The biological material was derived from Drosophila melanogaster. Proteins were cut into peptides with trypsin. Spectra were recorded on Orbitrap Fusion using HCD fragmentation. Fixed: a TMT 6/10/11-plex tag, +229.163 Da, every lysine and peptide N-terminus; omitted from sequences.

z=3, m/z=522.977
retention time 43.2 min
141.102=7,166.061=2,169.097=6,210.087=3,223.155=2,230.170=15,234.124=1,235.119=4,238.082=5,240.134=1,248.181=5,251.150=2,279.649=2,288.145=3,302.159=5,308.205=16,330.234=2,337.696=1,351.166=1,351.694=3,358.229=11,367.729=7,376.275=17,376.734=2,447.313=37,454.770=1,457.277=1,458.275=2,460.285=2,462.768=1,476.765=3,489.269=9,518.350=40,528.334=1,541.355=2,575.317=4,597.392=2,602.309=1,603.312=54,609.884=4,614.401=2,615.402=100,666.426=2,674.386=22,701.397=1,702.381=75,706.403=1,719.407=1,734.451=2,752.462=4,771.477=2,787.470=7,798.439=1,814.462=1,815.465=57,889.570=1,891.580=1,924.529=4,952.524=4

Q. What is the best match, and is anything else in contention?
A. QMNVLHPAAK
Confidence: 99%

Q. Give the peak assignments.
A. 376.28 y(1) | 447.31 y(2) | 518.35 y(3) | 615.40 y(4) | 308.21 y(4)(2+) | 752.46 y(5) | 376.73 y(5)(2+) | 358.23 b(1) | 489.27 b(2) | 603.31 b(3) | 702.38 b(4) | 815.47 b(5) | 952.52 b(6) | 476.77 b(6)(2+) | 597.39 y(4)-H2O | 798.44 b(5)-NH3 | 330.23 a(1) | 575.32 a(3) | 674.39 a(4) | 787.47 a(5) | 924.53 a(6) | 141.10 int(PA-CO) | 169.10 int(PA) | 223.16 int(LH-CO) | 235.12 int(HP) | 240.13 int(PAA) | 251.15 int(LH) | 230.17 intact tag

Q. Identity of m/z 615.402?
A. The peak at m/z 615.402 is assigned to y(4), which represents the last 4 residues (PAAK), charge 1+.

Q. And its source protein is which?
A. T-complex protein 1 subunit delta (CCT4, Q9VK69), residues 73 to 82.